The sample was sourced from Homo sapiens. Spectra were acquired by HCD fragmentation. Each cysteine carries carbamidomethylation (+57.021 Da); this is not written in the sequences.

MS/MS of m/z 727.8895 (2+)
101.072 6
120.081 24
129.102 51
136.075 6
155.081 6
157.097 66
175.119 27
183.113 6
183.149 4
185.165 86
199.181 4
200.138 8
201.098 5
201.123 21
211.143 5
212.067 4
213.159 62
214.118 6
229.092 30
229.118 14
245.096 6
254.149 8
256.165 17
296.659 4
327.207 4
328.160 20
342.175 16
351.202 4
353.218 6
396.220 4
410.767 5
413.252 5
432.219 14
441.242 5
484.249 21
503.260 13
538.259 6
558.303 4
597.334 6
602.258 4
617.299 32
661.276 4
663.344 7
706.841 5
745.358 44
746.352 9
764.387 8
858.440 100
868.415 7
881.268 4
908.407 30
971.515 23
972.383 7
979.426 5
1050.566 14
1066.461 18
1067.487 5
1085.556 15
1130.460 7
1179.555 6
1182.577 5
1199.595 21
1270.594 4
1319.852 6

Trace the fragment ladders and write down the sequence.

The 2+ precursor ion, m/z 727.8895, has neutral mass 1453.764 Da.

The y series is read from the C-terminus and starts from water plus a proton (19.018):
y1 175.119: +156.101 = R
y3 432.219: +257.100 = a gap (could be A + W, or C(+57.02) + P, or E + Q, in either order)
y4 503.260: +71.041 = A
y5 617.299: +114.039 = N
y6 745.358: +128.059 = Q
y7 858.440: +113.082 = L/I
y8 971.515: +113.075 = L/I
y9 1085.556: +114.041 = N
Subtracting the last y ion from MH+: 369.22 = an open gap

b series from the N-terminal end, starting value H+ (1.007):
b(n) 157.097: +156.090 = a gap (could be R, or G + V, in either order)
b(n) 256.165: +99.068 = V
b(n) 484.249: +228.084 = a gap (could be M + P, or N + N, in either order)
b(n) 597.334: +113.085 = L/I

b 256.165 plus y 1085.556 differs from the neutral mass plus two protons by 114.06 = N

Combined: <gap 156.090>VNNLLQNA<gap 257.100>R. These steps give only the mass of each gap. L = Leu or Ile.

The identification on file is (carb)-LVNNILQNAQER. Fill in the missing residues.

(carb)-L weighs 156.090, for the gap of 156.090.
QE weighs 257.101, for the gap of 257.100.
Peptide mass: 1453.764 Da (calculated).

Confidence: confident
What each peak is:
  175.119 y1
  432.219 y3
  503.260 y4
  617.299 y5
  745.358 y6
  858.440 y7
  971.515 y8
  1085.556 y9
  157.097 b1
  256.165 b2
  484.249 b4
  597.334 b5
  1182.577 y10-NH3
  129.102 a1
  201.098 int NN-CO
  214.118 int VN
  229.092 int NN
  328.160 int VNN
  342.175 int NNI
  441.242 int VNNI
  101.072 immonium Q